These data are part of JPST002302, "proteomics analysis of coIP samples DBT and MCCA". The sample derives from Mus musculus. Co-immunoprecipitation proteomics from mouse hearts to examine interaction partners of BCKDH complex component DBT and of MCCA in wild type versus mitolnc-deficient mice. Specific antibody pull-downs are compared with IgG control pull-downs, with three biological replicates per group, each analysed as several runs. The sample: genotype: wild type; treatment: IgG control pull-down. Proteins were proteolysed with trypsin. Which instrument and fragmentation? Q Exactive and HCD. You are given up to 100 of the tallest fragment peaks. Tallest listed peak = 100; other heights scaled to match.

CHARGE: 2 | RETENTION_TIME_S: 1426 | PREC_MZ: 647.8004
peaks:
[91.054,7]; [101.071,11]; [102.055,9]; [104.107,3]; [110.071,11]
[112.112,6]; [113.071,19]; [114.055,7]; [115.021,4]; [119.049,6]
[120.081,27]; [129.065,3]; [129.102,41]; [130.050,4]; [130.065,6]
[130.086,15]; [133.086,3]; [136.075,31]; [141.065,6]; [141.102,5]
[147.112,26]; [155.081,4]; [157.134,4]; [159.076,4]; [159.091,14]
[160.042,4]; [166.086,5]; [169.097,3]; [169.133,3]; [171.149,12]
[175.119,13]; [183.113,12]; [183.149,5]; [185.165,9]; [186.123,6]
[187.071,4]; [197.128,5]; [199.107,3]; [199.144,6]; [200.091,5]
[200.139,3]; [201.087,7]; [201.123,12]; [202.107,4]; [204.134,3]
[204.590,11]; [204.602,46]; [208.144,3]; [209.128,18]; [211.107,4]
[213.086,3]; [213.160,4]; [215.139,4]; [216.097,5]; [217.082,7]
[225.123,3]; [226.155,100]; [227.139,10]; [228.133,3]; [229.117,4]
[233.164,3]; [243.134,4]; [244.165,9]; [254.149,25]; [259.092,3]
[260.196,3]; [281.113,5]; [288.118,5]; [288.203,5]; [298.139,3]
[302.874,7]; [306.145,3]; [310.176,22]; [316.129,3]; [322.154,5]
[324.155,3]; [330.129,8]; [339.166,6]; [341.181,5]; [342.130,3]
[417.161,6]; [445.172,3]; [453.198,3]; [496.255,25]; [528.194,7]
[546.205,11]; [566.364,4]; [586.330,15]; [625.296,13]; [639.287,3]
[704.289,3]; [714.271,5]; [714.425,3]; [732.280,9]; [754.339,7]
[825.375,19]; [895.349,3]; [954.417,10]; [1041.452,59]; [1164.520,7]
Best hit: [Delta:H(2)C(2)]-NISEAEEWYK
Reliability: 85%
Mods: an acetaldehyde adduct on the N-terminus | Theoretical neutral mass: 1293.5877 Da | Error: -1.1 ppm | Intensity explained: 54% | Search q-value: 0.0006 | Neutral mass: 1293.586 Da | Stretches of unproven order: none
Annotation: 102.055 (imm(E)) | 113.071 (a1) | 129.102 (y1-H2O) | 130.086 (y1-NH3) | 136.075 (imm(Y)) | 141.065 (b1) | 147.112 (y1) | 159.091 (imm(W)) | 183.113 (internal-IS-H2O) | 201.087 (internal-EA) | 201.123 (internal-IS) | 217.082 (internal-SE) | 226.155 (a2) | 254.149 (b2) | 259.092 (internal-EE) | 288.118 (internal-SEA) | 310.176 (y2) | 316.129 (internal-EW) | 324.155 (b3-NH3) | 330.129 (internal-EAE) | 341.181 (b3) | 417.161 (internal-SEAE) | 445.172 (internal-EEW) | 453.198 (b4-NH3) | 496.255 (y3) | 625.296 (y4) | 639.287 (precursor-NH3^2+) | 754.339 (y5) | 825.375 (y6) | 954.417 (y7) | 1041.452 (y8)